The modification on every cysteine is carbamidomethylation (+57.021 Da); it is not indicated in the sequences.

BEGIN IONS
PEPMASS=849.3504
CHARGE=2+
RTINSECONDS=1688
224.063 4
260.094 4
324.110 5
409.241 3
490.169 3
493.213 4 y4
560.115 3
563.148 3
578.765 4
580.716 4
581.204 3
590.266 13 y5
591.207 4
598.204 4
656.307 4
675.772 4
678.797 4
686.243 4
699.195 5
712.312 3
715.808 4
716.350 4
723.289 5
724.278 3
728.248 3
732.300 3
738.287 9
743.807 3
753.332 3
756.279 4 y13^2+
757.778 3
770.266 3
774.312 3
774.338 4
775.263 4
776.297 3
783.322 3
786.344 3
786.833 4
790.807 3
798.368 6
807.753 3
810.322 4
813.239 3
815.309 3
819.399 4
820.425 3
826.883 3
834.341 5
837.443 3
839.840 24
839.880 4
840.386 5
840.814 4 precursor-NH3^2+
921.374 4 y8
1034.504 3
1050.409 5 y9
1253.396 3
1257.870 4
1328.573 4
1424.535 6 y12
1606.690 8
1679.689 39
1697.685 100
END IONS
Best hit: SVSCDVEDTDPASCR (90%)
Mods: only the fixed ones; Calculated monoisotopic mass: 1696.6669 Da; Explained intensity: 10%; Backbone bonds with an ion: 6 of 14; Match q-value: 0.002; Order taken from the database: S1-V2, C4-V6, D8-D10, A12-R15

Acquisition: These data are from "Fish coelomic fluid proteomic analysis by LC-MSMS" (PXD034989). The digesting enzyme was trypsin. Spectra were acquired on timsTOF Pro.